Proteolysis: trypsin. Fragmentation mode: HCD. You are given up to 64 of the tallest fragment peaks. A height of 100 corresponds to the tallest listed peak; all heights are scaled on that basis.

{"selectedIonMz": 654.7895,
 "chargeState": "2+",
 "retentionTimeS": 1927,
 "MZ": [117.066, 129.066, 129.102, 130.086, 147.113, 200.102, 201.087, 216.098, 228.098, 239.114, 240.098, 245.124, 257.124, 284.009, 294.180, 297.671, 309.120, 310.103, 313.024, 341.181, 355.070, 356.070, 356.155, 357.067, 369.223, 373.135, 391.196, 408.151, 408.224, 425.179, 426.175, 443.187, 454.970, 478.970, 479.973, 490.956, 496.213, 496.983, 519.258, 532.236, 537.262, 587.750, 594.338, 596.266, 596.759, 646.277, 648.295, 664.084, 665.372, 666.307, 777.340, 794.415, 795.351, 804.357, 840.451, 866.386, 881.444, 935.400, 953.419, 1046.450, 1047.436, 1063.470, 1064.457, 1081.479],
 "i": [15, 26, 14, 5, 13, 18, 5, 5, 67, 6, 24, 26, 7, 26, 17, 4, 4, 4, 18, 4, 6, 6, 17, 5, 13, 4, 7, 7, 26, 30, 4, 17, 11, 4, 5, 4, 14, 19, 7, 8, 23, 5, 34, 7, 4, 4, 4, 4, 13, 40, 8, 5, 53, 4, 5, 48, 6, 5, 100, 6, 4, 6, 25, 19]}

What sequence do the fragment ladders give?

Precursor m/z = 654.7895, charge = 2+, neutral mass = 1307.564 Da.

y series from the C-terminal end, starting value H2O + H+ (19.018):
y1 147.113: +128.095 = K
y2 294.180: +147.067 = F
y3 408.224: +114.044 = N
y4 537.262: +129.038 = E
y5 666.307: +129.045 = E
y6 795.351: +129.044 = E
y7 866.386: +71.035 = A
y8 953.419: +87.033 = S
y9 1081.479: +128.060 = Q
Final y -> MH+: 227.09 = residues not identified by this step

Reading from the N-terminal end, the b series starts at a proton (1.007):
b ion 228.098: +227.091 = residues not identified by this step
b ion 356.155: +128.057 = Q
b ion 443.187: +87.032 = S

That gives (227.091 Da)QSAEEENFK; these steps do not settle the rest.

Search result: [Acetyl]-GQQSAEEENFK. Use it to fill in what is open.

The gap of 227.091 is [Acetyl]-GQ, calculated 227.091.
Its calculated mass is 1307.563 Da, and the precursor gives 1307.564.

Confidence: 99%
Interpreted peaks:
mz,ion
953.419,y8
228.098,b2
795.351,y6
866.386,y7
666.307,y5
425.179,b4-H2O
408.224,y3
1064.457,y9-NH3
537.262,y4
1081.479,y9
200.102,a2
294.180,y2
356.155,b3
443.187,b4
129.102,y1-H2O
496.213,b5-H2O
147.113,y1
532.236,y9-H2O 2+
777.340,y6-H2O
257.124,int(QQ)
596.266,y10-H2O 2+
391.196,y3-NH3
519.258,y4-H2O
1063.470,y9-H2O
201.087,int(AE)
216.098,int(QS)
935.400,y8-H2O
130.086,y1-NH3
646.277,precursor-NH3 2+
596.759,y10-NH3 2+
648.295,y5-H2O
373.135,int(EEN)